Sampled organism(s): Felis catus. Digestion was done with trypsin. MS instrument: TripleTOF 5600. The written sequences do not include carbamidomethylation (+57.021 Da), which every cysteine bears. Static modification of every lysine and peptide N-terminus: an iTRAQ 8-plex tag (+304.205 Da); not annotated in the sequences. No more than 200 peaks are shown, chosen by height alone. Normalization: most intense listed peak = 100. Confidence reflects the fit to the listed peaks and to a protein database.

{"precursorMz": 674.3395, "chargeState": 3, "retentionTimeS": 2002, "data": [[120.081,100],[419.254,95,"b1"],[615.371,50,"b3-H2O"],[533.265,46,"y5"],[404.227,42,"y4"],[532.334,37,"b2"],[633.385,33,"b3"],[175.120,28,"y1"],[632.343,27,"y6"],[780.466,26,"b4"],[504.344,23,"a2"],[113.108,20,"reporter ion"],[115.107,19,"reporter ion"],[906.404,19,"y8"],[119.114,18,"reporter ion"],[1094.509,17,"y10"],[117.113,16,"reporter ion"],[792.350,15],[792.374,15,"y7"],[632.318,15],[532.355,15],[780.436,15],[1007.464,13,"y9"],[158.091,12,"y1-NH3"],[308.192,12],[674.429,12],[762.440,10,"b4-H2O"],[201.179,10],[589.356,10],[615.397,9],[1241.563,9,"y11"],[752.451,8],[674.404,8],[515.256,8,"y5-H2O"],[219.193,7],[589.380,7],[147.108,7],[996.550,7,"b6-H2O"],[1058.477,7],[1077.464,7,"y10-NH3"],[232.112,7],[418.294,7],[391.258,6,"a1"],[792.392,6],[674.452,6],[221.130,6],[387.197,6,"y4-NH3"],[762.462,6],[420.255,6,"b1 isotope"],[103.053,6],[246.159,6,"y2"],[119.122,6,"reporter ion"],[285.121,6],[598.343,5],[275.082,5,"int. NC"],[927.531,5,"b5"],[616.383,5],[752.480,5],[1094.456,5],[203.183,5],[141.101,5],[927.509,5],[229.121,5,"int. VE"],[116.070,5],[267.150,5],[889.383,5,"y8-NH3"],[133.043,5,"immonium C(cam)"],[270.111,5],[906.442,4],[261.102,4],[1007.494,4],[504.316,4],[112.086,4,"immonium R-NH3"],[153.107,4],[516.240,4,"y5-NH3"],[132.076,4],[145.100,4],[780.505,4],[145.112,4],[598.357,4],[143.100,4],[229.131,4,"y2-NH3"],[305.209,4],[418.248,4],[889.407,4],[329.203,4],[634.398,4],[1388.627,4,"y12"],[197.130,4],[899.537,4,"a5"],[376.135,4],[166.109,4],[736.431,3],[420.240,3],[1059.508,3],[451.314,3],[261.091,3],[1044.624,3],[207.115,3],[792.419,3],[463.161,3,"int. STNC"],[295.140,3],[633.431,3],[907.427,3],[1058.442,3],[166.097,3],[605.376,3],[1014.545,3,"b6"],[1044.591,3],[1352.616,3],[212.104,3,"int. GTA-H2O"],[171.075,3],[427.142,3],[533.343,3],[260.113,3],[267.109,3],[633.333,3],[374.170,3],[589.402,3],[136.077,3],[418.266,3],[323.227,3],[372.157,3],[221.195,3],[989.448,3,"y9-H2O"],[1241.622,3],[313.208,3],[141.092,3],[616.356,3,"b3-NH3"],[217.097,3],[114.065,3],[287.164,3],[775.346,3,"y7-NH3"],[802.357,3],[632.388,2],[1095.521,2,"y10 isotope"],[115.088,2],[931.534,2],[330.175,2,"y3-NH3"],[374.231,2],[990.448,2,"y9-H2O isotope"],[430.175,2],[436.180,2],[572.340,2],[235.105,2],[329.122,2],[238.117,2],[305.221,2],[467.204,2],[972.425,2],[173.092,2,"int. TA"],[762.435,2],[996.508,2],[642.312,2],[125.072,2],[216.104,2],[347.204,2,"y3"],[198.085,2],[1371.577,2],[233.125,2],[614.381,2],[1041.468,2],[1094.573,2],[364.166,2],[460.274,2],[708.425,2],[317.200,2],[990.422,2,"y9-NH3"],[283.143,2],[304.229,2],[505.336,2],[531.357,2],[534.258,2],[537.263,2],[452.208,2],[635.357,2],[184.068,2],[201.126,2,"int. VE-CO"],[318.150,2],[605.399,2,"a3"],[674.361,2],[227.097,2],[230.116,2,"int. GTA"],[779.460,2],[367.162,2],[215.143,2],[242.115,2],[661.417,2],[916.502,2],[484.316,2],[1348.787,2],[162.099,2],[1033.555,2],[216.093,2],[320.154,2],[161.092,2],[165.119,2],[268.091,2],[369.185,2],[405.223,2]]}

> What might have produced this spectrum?
NITFFSTNCVEGTAR (99%)

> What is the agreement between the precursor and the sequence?
The calculated m/z equals 674.3403; accordingly, the error equals -1.2 ppm.